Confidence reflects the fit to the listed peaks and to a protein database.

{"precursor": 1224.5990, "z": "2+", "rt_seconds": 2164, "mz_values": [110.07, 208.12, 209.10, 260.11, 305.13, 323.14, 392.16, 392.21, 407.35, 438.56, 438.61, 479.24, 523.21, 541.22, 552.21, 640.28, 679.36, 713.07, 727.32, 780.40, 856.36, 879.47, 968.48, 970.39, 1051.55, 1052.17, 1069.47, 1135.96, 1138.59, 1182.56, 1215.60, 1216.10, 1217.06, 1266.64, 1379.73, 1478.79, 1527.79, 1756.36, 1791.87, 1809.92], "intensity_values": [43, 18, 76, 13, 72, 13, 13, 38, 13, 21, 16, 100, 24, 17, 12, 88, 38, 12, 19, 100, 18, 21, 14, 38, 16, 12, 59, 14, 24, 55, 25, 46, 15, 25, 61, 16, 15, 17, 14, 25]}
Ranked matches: {"HANSMVSENVIQSTAVTTVSSGTK": "99%"}
PTMs: none | Molecular formula: C100H170N30O39S | Matched intensity: 83% | Bonds covered: 16 of 23 | Neutral mass: 2447.183 Da | Order not fixed by the main ion series: H1-A2, S4-M5, T14-A15, T18-V19, S21-K24
Marked peaks: imm(H) 110.07 | b2 209.10 | b3-H2O 305.13 | b3 323.14 | b4-H2O 392.16 | y4 392.21 | y5 479.24 | b5-H2O 523.21 | b5 541.22 | b6 640.28 | y7 679.36 | b7 727.32 | y8 780.40 | b8 856.36 | y9 879.47 | b9 970.39 | y11 1051.55 | b10 1069.47 | y12 1138.59 | b11 1182.56 | prec-H2O 2+ 1215.60 | prec-NH3 2+ 1216.10 | y13 1266.64 | y14 1379.73 | y15 1478.79 | y18-NH3 1791.87

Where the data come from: Sample: Homo sapiens. The peptide ions were fragmented by HCD.